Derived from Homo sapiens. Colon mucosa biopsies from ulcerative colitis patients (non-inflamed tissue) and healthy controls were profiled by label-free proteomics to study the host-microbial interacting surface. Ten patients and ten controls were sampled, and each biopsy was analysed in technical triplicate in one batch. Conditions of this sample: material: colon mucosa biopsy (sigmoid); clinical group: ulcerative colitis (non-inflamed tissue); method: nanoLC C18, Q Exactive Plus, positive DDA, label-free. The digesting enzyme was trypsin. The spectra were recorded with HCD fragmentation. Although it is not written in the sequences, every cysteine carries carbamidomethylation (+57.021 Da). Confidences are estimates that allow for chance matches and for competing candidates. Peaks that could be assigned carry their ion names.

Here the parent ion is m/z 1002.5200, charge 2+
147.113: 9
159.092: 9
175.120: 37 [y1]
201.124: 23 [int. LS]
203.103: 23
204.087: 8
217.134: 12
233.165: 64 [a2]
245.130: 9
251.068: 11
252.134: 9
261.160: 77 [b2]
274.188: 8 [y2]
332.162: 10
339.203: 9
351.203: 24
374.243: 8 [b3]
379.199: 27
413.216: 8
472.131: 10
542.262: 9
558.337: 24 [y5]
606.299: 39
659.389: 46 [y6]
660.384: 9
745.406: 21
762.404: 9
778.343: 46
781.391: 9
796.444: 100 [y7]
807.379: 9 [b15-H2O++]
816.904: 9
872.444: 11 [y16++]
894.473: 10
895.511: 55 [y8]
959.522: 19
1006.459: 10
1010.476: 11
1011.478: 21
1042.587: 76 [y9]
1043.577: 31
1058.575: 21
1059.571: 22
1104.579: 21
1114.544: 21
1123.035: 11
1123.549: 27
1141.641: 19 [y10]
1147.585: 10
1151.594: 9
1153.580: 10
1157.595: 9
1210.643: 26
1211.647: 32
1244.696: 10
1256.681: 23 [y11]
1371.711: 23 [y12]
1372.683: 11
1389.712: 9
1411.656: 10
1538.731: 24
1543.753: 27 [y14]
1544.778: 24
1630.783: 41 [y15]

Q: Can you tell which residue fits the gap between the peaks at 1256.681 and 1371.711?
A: That is a gap of 115.030, so it matches aspartate (D) (residue mass 115.027).

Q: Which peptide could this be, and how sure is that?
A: FLLSGDDDVFVHTANVVR - secure, 99%

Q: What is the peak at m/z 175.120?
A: m/z: 175.120 | Ion: y1 | Description: the last residue (R), charge 1+

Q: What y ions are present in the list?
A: y1, y2, y5, y6, y7, y8, y9, y10, y11, y12, y14, y15 and y16.

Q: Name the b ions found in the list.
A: b2 and b3.

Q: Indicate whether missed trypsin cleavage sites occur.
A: No site was missed.